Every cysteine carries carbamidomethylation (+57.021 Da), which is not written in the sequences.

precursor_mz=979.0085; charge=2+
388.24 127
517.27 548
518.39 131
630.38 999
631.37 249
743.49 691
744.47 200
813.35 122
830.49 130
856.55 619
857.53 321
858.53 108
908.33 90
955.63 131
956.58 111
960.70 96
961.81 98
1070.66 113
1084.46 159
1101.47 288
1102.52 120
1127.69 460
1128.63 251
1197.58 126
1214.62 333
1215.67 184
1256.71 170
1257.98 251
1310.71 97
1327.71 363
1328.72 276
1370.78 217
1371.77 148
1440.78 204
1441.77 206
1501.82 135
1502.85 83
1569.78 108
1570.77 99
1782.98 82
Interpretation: AAIAEMNEGDVLLLENVR
Est. probability: 99%
Modified residues: none
Formula: C83H141N23O29S
Calculated monoisotopic mass: 1955.9986 Da
Matched intensity: 93%
Bond coverage: 13 of 17
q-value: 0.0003
From protein: Phosphoglycerate kinase (pgk, A0A7W0C0J8)
Order not fixed by the main ion series: I3-E5, N16-V17
Interpreted peaks: 388.24 (y3); 517.27 (y4); 630.38 (y5); 743.49 (y6); 856.55 (y7); 955.63 (y8); 1070.66 (y9); 1127.69 (y10); 1256.71 (y11); 1370.78 (y12); 1501.82 (y13); 908.33 (y16++); 830.49 (b8); 1101.47 (b11); 1214.62 (b12); 1327.71 (b13); 1440.78 (b14); 1569.78 (b15); 1782.98 (b17); 813.35 (b8-NH3); 1084.46 (b11-NH3); 1197.58 (b12-NH3); 1310.71 (b13-NH3); 518.39 (y4 iso1); 631.37 (y5 iso1); 744.47 (y6 iso1); 857.53 (y7 iso1); 1102.52 (b11 iso1); 1128.63 (y10 iso1); 1215.67 (b12 iso1); 1328.72 (b13 iso1); 1371.77 (y12 iso1); 1441.77 (b14 iso1); 1502.85 (y13 iso1); 1570.77 (b15 iso1)

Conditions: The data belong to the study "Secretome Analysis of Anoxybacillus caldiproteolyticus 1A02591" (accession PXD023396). organism=Thermaerobacillus caldiproteolyticus. Culture supernatant after 12 h at 55°C in casein medium; proteins precipitated with TCA/acetone, denatured in guanidine-HCl, reduced, alkylated, trypsin digested, ZipTip C18 desalted; LC-MS/MS on LTQ Orbitrap Elite. Conditions of this sample: strain: 1A02591; material: culture supernatant (secretome); medium: casein medium (0.3% casein, 0.2% yeast extract, artificial seawater, pH 7.5); time: 12 h growth at 55°C; extract: TCA/acetone precipitated proteins, trypsin digest; genome: JAEILW000000000. Digest: trypsin. Precursors were fragmented using CID; instrument: LTQ Orbitrap Elite. Low-resolution MS/MS; allow 0.5 m/z on fragment masses.